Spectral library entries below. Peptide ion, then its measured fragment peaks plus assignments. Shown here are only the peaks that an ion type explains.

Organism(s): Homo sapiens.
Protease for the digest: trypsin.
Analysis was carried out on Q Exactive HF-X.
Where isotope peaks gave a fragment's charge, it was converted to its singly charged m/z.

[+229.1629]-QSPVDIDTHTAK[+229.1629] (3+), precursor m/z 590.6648
110.071 88 H immonium
201.123 6 int. DI-CO
211.119 6 int. TH-CO
229.118 7 int. DI
230.170 30 cleaved tag
239.114 30 int. TH
312.155 11 int. PVD
330.234 7 a1
358.229 25 b1
376.276 34 y1
417.266 4 a2
445.261 42 b2
447.313 70 y2
514.319 8 a3
530.350 8 y3-H2O
542.313 9 b3
548.360 100 y3
613.387 6 a4
641.382 17 b4
667.409 37 y4-H2O
685.419 35 y4
756.409 83 b5
768.456 19 y5-H2O
786.467 13 y5
869.493 8 b6
901.493 7 y6
984.520 46 b7
996.568 5 y7-H2O
1057.572 5 a8
1067.557 10 b8-H2O
1085.567 16 b8
1305.664 5 b10-H2O
1769.979 14 precursor
Certainty: secure

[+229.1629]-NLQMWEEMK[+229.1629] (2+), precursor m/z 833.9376
159.092 5 W immonium
230.170 100 cleaved tag
316.218 8 a1
344.213 44 b1
376.276 32 y1
429.303 12 a2
457.298 28 b2
507.317 19 y2
557.362 6 a3
585.356 36 b3
636.359 15 y3
688.401 6 a4
716.398 21 b4
765.401 14 y4
951.481 8 y5
1031.519 11 b6
1082.521 15 y6
1160.563 11 b7
1210.576 7 y7
Certainty: secure

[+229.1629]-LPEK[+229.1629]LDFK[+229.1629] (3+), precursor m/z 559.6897
102.055 4 E immonium
120.081 13 F immonium
230.171 100 cleaved tag
315.259 17 a1
343.254 15 b1
376.276 15 y1
523.345 14 y2
577.864 4 b6 2+
584.359 2 int. PEK[+229.1629]
638.371 4 y3
751.459 4 y4
812.471 5 int. PEK[+229.1629]LD
1334.810 20 y7
Certainty: secure